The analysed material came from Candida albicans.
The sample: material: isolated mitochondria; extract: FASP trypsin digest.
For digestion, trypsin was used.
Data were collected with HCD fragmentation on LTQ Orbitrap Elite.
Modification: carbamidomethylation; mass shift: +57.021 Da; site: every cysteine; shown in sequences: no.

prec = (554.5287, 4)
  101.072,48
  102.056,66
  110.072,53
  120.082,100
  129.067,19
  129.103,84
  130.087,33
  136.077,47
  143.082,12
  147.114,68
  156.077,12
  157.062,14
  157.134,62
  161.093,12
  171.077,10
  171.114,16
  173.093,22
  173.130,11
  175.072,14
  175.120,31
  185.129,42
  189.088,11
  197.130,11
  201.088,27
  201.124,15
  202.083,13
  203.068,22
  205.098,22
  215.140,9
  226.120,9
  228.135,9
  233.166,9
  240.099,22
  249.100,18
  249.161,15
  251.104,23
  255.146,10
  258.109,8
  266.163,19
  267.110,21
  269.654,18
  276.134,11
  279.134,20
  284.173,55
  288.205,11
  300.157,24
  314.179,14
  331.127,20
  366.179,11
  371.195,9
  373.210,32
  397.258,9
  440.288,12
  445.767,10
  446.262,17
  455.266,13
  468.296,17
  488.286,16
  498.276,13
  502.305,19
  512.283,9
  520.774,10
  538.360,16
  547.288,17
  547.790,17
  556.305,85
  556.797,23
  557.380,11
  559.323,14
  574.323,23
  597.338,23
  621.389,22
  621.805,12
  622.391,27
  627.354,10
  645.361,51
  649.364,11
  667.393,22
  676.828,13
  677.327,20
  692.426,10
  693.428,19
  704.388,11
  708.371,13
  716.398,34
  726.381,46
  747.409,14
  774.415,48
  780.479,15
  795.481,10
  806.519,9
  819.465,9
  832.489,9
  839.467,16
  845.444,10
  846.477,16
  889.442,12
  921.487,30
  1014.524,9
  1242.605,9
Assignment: KGSVTTAAEQSDSNIEEAIHK
Chance of being right: 0.99
Modifications: none
Mass error: +4.2 ppm
Explained intensity: 38%
Taxon: Candida albicans
Neutral mass: 2214.086 Da
Matched peaks: 101.072 -> Imm-Q; 102.056 -> Imm-E; 110.072 -> Imm-H; 129.103 -> y1-H2O; 130.087 -> y1-NH3; 147.114 -> y1; 228.135 -> b5-H2O++; 255.146 -> b3-H2O; 266.163 -> y2-H2O; 284.173 -> y2; 314.179 -> b7-H2O++; 331.127 -> int QSD; 373.210 -> int VTTA; 397.258 -> y3; 455.266 -> b5-H2O; 468.296 -> y4; 520.774 -> y9++; 574.323 -> b6; 597.338 -> y5; 621.805 -> y11++; 627.354 -> b7-H2O; 645.361 -> b7; 676.828 -> y12-H2O++; 677.327 -> y19+++; 708.371 -> y6-H2O; 716.398 -> b8; 726.381 -> y6; 839.467 -> y7; 845.444 -> b9; 1242.605 -> y11
Another precursor seems to contribute: ALFGASAGANVK (2+, m/z 553.31): 185.129 -> b2; 488.286 -> y5; 547.288 -> b6; 559.323 -> y6; 774.415 -> y9; 921.487 -> y10